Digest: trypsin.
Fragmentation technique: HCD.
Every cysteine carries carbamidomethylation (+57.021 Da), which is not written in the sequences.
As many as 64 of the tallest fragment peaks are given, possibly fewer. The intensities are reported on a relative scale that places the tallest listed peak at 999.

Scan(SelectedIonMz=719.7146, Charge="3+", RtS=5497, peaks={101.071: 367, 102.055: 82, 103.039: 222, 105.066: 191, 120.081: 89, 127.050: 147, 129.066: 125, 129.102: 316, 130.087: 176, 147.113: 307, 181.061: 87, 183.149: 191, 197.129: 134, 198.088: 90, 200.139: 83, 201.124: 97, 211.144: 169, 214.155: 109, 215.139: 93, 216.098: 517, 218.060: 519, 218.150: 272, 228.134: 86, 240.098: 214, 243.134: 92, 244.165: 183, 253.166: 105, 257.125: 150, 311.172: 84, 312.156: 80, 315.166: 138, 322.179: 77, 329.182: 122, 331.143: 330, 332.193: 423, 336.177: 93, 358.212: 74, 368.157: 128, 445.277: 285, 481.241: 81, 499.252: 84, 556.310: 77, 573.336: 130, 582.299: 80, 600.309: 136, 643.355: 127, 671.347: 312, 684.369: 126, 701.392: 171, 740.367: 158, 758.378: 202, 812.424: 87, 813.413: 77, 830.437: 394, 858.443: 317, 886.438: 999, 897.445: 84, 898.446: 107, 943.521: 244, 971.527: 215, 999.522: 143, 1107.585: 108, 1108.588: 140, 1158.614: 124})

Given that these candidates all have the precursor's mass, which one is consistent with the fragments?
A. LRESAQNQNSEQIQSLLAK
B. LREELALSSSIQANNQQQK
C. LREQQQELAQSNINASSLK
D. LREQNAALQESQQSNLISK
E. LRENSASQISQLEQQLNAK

The peptide is LRENSASQISQLEQQLNAK (E).

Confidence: 0.99
Assigned peaks: y1 +K (147.113), y2 +A (218.150), y3 +N (332.193), y4 +L (445.277), y5 +Q (573.336), y6 +Q (701.392), y7 +E (830.437), y8 +L (943.521), y10 +SQ (1158.614), b5 (600.309), b6 +A (671.347), b6(2+) (336.177), b7 +S (758.378), b8 +Q (886.438), b9 +I (999.522), y1-18 (129.102), y1-17 (130.087), y2-18 (200.139), y2-17 (201.124), y3-17 (315.166), y5-17 (556.310), y6-17 (684.369), y7-18 (812.424), y7-17 (813.413), b2-17 (253.166), b5-18 (582.299), b7-18 (740.367), a6 (643.355), a8 (858.443), a9 (971.527), internal-SQ-18 (198.088), internal-LE-28 (215.139), internal-SQ (216.098), internal-LN (228.134), internal-LE (243.134), internal-QQ (257.125), internal-SQI-18 (311.172), internal-SQI (329.182), internal-QLEQ (499.252), imm. Q (101.071), imm. E (102.055)